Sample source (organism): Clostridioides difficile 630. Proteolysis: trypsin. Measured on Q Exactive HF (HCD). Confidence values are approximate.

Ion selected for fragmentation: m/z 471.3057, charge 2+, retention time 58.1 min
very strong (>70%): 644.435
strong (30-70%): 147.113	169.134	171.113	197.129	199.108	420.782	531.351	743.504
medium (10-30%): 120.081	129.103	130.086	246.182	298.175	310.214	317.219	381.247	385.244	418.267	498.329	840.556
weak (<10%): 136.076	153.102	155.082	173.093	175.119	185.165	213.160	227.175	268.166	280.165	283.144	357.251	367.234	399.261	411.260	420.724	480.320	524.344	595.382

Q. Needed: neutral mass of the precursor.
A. The m/z less the proton mass (1.00728), all multiplied by 2, is 940.597 Da.

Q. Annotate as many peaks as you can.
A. 147.11 = y1, 246.18 = y2, 317.22 = y3, 418.27 = y4, 531.35 = y5, 644.44 = y6, 743.50 = y7, 840.56 = y8, 420.78 = y8(2+), 199.11 = b2, 298.18 = b3, 411.26 = b4, 524.34 = b5, 129.10 = y1-H2O, 130.09 = y1-NH3, 280.17 = b3-H2O, 171.11 = a2, 155.08 = internal-TA-H2O, 169.13 = internal-PV-CO, 173.09 = internal-TA, 185.17 = internal-VL-CO, 197.13 = internal-PV, 213.16 = internal-VL, 227.18 = internal-LL, 310.21 = internal-PVL, 385.24 = internal-LTAV, 399.26 = internal-LLTA, 595.38 = internal-PVLLTA

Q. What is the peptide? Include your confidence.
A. TPVLLTAVK
Confidence: 0.99

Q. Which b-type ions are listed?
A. b2, b3, b4 and b5.

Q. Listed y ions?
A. y1, y2, y3, y4, y5, y6, y7 and y8.

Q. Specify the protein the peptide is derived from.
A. Electron transfer flavoprotein small subunit (etfB1, Q188I4), residues 172 to 180.